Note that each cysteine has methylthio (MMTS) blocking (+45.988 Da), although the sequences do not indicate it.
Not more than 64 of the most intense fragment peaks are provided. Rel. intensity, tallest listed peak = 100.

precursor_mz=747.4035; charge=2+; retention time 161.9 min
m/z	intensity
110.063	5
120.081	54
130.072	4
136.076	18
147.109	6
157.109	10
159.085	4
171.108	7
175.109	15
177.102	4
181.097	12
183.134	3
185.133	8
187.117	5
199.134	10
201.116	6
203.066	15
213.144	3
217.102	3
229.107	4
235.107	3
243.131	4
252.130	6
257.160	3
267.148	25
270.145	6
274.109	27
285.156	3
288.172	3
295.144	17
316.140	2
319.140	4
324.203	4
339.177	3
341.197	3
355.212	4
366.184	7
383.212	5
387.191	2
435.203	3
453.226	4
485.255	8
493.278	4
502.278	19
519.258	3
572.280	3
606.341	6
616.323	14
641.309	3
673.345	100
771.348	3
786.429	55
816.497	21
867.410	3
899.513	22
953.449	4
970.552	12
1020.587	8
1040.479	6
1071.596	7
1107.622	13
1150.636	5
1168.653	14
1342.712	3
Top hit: SDALSGFPLLQAFK (good)
PTMs: none | Calculated monoisotopic mass: 1492.7926 Da | Matched intensity: 20%
Fragment annotation: 120.081 [F immonium], 816.497 [y7], 502.278 [y9-NH3 2+], 203.066 [b2], 1107.622 [y10], 1020.587 [y9], 493.278 [y4], 387.191 [b4]

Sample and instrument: The sample was obtained from Gallus gallus. The sample: strain: specific-pathogen-free White Leghorn; material: spleen; time: 4 days post-infection. Enzyme used for proteolysis: trypsin. Note that the instrument was Q Exactive.